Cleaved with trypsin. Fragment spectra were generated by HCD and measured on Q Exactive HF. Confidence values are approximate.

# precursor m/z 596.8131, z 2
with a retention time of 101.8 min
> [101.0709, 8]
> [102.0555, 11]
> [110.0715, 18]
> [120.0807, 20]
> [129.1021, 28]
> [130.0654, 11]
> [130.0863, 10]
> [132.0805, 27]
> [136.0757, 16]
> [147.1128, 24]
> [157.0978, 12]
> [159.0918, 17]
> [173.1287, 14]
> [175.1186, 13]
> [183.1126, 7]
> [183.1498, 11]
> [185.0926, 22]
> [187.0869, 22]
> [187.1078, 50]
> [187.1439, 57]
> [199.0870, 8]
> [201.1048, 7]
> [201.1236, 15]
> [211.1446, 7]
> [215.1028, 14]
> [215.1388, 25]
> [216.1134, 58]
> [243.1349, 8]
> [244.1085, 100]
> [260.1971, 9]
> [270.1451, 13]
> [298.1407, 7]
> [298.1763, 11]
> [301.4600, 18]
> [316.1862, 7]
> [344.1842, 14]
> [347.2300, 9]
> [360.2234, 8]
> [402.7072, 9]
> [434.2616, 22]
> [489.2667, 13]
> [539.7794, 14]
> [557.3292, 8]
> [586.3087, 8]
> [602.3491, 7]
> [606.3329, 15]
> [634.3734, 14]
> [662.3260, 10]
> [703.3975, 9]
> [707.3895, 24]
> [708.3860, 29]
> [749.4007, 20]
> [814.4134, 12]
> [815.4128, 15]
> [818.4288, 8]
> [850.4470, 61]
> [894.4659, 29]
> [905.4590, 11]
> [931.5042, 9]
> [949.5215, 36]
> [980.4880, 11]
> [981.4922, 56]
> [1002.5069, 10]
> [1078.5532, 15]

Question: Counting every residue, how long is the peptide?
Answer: Its length is 11 residues.

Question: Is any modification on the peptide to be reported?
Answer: The answer is no.

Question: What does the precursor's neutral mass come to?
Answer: It is 1191.612 Da, since (m/z − 1.00728) × 2 gives that value.

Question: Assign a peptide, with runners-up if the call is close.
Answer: GWVTDSISSLK
Reliability: 99%

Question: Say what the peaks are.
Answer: 129.1021 [y1-H2O] | 130.0863 [y1-NH3] | 147.1128 [y1] | 159.0918 [imm W] | 216.1134 [a2] | 244.1085 [b2] | 260.1971 [y2] | 347.2300 [y3] | 434.2616 [y4] | 634.3734 [y6] | 749.4007 [y7] | 850.4470 [y8] | 931.5042 [y9-H2O] | 949.5215 [y9]
Further peaks fit a co-eluting peptide: TITLEVEPSDTIENVK (3+, m/z 596.65): 215.1388 [b2] | 316.1862 [b3] | 360.2234 [y3] | 489.2667 [y4] | 602.3491 [y5] | 703.3975 [y6] | 818.4288 [y7] | 905.4590 [y8] | 1002.5069 [y9]